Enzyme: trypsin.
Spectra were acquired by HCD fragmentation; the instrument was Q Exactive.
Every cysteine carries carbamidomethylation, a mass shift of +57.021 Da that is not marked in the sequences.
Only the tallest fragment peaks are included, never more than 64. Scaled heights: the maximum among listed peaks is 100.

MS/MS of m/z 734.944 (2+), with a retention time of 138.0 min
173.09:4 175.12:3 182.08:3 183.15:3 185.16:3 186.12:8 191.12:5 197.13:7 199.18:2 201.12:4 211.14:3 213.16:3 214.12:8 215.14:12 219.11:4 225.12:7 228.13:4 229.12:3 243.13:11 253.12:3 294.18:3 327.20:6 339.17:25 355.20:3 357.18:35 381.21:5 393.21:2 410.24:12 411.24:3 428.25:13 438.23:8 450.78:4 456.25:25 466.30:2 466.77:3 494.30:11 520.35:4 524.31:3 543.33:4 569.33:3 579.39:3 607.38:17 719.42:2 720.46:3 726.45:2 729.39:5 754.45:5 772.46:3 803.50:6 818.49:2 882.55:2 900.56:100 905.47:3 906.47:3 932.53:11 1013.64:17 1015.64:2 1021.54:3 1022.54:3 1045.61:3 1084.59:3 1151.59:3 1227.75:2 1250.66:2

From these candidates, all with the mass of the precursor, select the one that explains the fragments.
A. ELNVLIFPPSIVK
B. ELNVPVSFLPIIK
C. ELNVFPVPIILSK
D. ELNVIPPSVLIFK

Select D (ELNVIPPSVLIFK). b and y ions with a match: 7 for A, 4 for B, 4 for C and 10 for D.

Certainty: 0.98
Labelled peaks: y8 900.56; b3 357.18; b3-H2O 339.17; b4 456.25; y9 1013.64; internal-PPSVLI 607.38; a4 428.25; a2 215.14; b2 243.13; internal-PPSVL 494.30; b4-H2O 438.23; internal-NV 214.12; internal-NV-CO 186.12; b2-H2O 225.12; internal-LNV 327.20; y7 803.50; internal-PPSV 381.21; y8 2+ 450.78; internal-LN 228.13; y4 520.35; b5 569.33; internal-IP-CO 183.15; internal-VI 213.16; b10-NH3 1045.61; internal-VI-CO 185.16; internal-IP 211.14; y2 294.18; y8-H2O 882.55